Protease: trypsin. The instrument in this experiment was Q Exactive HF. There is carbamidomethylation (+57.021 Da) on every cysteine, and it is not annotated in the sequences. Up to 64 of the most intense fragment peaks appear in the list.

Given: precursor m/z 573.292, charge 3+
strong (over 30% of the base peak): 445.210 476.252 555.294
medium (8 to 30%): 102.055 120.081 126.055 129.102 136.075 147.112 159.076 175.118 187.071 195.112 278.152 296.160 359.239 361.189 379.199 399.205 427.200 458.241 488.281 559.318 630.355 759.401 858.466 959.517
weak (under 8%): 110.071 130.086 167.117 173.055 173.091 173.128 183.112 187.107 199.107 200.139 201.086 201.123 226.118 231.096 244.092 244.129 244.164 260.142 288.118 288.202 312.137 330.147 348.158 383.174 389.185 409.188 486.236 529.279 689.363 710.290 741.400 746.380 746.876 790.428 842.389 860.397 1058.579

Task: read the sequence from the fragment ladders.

The precursor at m/z 573.292, charge 3+, has a neutral mass of 1716.854 Da.

y fragments, read from the C-terminus, starting with one water and one proton (19.018):
y1 175.118: +156.100 = R
y2 288.202: +113.084 = L/I
y3 359.239: +71.037 = A
y4 488.281: +129.042 = E
y5 559.318: +71.037 = A
y6 630.355: +71.037 = A
y7 759.401: +129.046 = E
y8 858.466: +99.065 = V
y9 959.517: +101.051 = T
y10 1058.579: +99.062 = V
Intact peptide (MH+) less the final y ion: 659.28 = unidentified residues

b series | from N-terminus | start H+ (1.007):
b? 187.071: +186.064 = a mass that would fit W, or A + D, or E + G
b? 288.118: +101.047 = T
b? 860.397: +572.279 = unidentified residues

Joining the ladders at b 288.118 and y 1058.579: 372.17 = a mass that would fit W + W

Sequence with mass gaps: [186.064]T[372.17]VTVEAAEALR. I and L are not distinguished.

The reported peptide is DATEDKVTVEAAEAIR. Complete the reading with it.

DA weighs 186.064, for the gap of 186.064.
EDK weighs 372.164, for the gap of 372.17.
Calculated mass 1716.853 Da; observed 1716.854 Da.

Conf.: very high, 99%
Ions assigned:
| m/z | ion |
|---|---|
| 102.055 | immonium E |
| 159.076 | a2 |
| 175.118 | y1 |
| 187.071 | b2 |
| 288.118 | b3 |
| 288.202 | y2 |
| 359.239 | y3 |
| 488.281 | y4 |
| 559.318 | y5 |
| 630.355 | y6 |
| 759.401 | y7 |
| 842.389 | b8-H2O |
| 858.466 | y8 |
| 860.397 | b8 |
| 959.517 | y9 |
| 1058.579 | y10 |